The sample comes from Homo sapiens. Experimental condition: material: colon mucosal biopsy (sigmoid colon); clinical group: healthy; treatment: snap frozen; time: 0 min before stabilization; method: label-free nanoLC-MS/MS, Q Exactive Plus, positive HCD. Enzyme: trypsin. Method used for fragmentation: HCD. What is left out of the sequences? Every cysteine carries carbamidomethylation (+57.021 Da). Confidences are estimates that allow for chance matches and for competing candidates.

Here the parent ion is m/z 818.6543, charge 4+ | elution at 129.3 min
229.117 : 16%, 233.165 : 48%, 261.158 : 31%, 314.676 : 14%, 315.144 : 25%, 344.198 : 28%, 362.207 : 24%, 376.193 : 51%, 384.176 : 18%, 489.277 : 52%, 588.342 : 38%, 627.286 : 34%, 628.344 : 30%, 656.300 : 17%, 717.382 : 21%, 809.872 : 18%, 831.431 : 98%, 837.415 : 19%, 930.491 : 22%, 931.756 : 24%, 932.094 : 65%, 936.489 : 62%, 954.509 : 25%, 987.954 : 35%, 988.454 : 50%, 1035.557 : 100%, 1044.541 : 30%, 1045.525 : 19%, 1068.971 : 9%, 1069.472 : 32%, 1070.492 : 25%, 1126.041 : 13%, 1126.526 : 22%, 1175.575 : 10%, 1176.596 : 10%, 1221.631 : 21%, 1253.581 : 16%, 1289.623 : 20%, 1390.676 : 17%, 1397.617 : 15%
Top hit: LNDHFPLVVWQTGSGTQTNMNVNEVISNR picked at isotope +1, fairly high
Formula: C141H220N42O46S; Theoretical neutral mass: 3269.5888 Da; Protein: Fumarate hydratase, mitochondrial (FH, P07954); Protein's organism: Homo sapiens; Order taken from the database: L1-F5, P6-L7, Q11-Q17, S27-R29
Fragment matches:
* 1035.557 = b9
* 831.431 = y7
* 936.489 = b8
* 489.277 = y4
* 376.193 = y3
* 588.342 = y5
* 627.286 = b5
* 1044.541 = y9
* 315.144 = int. WQ
* 930.491 = y8
* 1221.631 = b10
* 717.382 = y6
* 1289.623 = y11
* 837.415 = b7
* 1390.676 = y12
* 229.117 = int. EV
* 1175.575 = y10